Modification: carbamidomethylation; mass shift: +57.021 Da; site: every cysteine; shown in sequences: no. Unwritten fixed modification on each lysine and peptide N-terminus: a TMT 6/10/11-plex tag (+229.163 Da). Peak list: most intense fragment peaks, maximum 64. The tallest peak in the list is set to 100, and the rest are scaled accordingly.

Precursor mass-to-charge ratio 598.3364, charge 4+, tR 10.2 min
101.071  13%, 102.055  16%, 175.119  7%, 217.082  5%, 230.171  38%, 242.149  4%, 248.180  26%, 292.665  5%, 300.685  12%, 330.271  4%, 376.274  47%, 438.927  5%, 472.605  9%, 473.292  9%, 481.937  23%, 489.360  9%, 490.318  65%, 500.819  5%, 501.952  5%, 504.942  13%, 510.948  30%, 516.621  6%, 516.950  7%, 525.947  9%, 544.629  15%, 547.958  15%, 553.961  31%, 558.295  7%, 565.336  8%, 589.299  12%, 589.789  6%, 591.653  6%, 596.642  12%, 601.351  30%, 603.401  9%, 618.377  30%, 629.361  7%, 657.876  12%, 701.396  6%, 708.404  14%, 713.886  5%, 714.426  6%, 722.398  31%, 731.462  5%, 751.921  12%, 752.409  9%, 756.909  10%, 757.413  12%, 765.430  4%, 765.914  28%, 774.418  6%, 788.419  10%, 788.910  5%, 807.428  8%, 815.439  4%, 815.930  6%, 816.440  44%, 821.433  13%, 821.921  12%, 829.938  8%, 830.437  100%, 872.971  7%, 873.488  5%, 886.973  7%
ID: RKQEEQGESELQNK
Est. probability: 0.99
Other contenders: -
PTMs: only the fixed ones
Formula: C92[13C]12H175N26[15N]3O34
Calculated mass: 2389.3170 Da
Error: -0.2 ppm
Intensity explained: 65%
Protein match: Lens epithelium-derived growth factor (PSIP1, Q5XXA9)
Protein positions: 363-376
Taxon: Gallus gallus
Precursor neutral mass: 2389.316 Da
Order taken from the database: R1-E4
Fragment annotation: 830.437: b10++; 490.318: y2; 376.274: y1; 230.171: cleaved tag; 553.961: b10+++; 722.398: b8++; 618.377: y3; 601.351: y3-NH3; 510.948: b9+++; 765.914: b9++; 481.937: b8+++; 102.055: immonium E; 821.433: b10-H2O++; 101.071: immonium Q; 657.876: b7++; 757.413: b9-NH3++; 821.921: b10-NH3++; 756.909: b9-H2O++; 473.292: y2-NH3; 565.336: b5++; 886.973: b11++; 558.295: y8-H2O++; 629.361: b6++; 714.426: y4-NH3; 591.653: b11+++; 217.082: internal ES; 731.462: y4; 713.886: b8-NH3++; 438.927: b7+++; 500.819: b4++; 242.149: internal LQ

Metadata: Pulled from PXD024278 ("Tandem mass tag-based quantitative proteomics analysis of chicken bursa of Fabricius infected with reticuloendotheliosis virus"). The material is from Gallus gallus. Recorded for this sample: strain: specific-pathogen-free chicken; material: bursa of Fabricius; fraction: 5. Proteolysis was carried out with trypsin. The instrument was Q Exactive Plus, and the fragmentation method was HCD.